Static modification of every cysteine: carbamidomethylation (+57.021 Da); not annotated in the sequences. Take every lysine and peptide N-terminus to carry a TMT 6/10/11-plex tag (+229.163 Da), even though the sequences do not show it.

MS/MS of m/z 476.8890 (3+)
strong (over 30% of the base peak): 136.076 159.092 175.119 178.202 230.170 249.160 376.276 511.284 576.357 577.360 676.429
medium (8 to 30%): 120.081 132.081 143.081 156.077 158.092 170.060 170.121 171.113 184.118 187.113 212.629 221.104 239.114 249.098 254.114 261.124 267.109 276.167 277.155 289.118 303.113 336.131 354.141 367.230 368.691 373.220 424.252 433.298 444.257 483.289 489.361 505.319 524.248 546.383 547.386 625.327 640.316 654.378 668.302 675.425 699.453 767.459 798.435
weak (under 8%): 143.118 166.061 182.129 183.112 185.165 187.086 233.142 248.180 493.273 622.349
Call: no peptide assigned
Precursor neutral mass: 1427.645 Da

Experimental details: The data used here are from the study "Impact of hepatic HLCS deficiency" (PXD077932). The analysed material came from Mus musculus. Conditions of this sample: run type: fraction series; material: liver; genotype: Hlcs floxed; time: 24 h fasted; tmt mix: eGFP-injected control and iCre-injected Hlcs liver knockout; fraction: 17. The digest was prepared with trypsin. Instrument: Orbitrap Fusion Lumos (fragmentation by HCD).